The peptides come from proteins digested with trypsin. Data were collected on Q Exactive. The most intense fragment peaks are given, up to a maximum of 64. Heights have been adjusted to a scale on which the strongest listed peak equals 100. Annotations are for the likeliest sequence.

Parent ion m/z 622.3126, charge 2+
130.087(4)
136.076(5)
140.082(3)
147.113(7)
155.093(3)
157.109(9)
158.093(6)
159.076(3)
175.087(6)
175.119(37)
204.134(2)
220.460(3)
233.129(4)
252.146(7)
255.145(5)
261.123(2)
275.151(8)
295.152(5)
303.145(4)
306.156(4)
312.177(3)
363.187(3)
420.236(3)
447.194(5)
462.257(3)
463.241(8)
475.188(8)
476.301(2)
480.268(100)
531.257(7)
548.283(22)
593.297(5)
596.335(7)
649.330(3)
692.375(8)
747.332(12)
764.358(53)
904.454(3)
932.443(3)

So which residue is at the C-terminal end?
Arginine (R).

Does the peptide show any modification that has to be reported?
No, none to report.

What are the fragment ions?
imm. Y = 136.076, y1-H2O = 157.109, y1-NH3 = 158.093, y1 = 175.119, y2-NH3 = 295.152, b2-NH3 = 303.145, internal PAH = 306.156, y2 = 312.177, y4-H2O = 462.257, y4-NH3 = 463.241, y4 = 480.268, b4-NH3 = 531.257, b4 = 548.283, b5 = 649.330, b6-NH3 = 747.332, b6 = 764.358, a8 = 904.454, b8 = 932.443

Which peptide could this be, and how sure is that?
RYIDTDPAHR
How sure: 0.99
Lower-ranked matches: none found

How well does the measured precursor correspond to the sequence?
The computed m/z is 622.3125; the error is therefore +0.1 ppm.

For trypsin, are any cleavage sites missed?
1 altogether: after R1.

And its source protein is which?
Gelsolin (GSN, Q28372), residues 678 to 687; it is shared, with other genes numbering 1.

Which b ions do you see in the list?
b4, b5, b6 and b8.